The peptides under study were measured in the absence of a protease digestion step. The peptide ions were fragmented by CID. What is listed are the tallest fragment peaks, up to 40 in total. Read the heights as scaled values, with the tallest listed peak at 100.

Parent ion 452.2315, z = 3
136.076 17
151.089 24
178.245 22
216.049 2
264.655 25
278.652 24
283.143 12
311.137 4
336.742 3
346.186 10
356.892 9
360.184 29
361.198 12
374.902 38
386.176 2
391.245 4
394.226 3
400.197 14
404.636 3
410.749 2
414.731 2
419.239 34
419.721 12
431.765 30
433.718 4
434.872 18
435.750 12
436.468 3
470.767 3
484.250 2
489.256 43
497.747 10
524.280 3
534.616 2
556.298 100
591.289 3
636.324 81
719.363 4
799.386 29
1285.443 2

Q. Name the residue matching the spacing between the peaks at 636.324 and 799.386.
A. The spacing comes out at 163.062. That corresponds to tyrosine (Y), residue mass 163.063.

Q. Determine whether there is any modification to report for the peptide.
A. The answer is no.

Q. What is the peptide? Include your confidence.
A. RVYHYFQWR 99%

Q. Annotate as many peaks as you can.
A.
- imm Y, 136.076
- b(4) 2+, 278.652
- internal YF-CO, 283.143
- internal YF, 311.137
- b(5) 2+, 360.184
- y(2), 361.198
- a(3), 391.245
- y(5) 2+, 400.197
- b(3), 419.239
- b(6) 2+, 433.718
- y(3), 489.256
- b(7) 2+, 497.747
- b(4), 556.298
- y(4), 636.324
- b(5), 719.363
- y(5), 799.386

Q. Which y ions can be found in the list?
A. y2, y3, y4 and y5.

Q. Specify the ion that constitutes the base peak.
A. m/z 556.298 corresponds to b(4), i.e. the first 4 residues (RVYH), charge 1+.

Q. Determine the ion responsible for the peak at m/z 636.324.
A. m/z 636.324: y(4), the last 4 residues (FQWR), charge 1+.